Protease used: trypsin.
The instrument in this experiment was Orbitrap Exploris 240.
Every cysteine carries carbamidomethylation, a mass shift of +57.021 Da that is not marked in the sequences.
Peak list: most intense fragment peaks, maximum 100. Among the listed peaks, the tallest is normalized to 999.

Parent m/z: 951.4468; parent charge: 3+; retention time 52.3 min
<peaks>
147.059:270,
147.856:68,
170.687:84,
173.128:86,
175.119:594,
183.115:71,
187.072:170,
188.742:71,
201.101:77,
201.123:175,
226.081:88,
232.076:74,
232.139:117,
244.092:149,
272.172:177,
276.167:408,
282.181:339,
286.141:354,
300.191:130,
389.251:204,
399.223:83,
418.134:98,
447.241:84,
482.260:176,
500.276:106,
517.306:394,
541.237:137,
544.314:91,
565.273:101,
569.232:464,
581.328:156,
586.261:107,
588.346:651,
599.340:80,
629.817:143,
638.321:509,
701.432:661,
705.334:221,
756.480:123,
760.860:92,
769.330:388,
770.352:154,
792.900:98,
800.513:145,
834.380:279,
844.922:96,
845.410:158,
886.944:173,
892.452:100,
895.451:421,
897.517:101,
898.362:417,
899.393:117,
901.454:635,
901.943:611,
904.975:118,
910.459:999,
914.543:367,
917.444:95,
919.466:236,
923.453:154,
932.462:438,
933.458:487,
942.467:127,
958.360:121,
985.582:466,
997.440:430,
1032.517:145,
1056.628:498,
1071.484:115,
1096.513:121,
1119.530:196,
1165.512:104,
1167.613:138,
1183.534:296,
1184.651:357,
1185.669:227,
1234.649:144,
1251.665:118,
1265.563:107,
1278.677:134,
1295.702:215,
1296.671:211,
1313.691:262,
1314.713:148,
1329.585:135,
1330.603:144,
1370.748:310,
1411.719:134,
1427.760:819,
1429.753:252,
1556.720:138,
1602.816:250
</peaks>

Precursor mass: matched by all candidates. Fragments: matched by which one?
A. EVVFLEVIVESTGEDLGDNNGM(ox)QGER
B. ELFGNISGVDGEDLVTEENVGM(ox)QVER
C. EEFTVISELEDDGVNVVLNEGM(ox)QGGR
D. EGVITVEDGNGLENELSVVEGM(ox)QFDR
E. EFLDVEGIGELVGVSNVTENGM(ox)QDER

Choice D, EGVITVEDGNGLENELSVVEGM(ox)QFDR. The matched b and y ions number 2 for A, 2 for B, 2 for C, 15 for D and 1 for E.

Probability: 0.99
Peak annotations: 175.119 y1, 565.273 y4, 769.330 y6, 898.362 y7, 997.440 y8, 1096.513 y9, 1183.534 y10, 770.352 y13++, 187.072 b2, 286.141 b3, 399.223 b4, 500.276 b5, 599.340 b6, 1071.484 b11, 1556.720 b15, 705.334 y6-CH4SO, 834.380 y7-CH4SO, 1032.517 y9-CH4SO, 1165.512 y10-H2O, 482.260 b5-H2O, 581.328 b6-H2O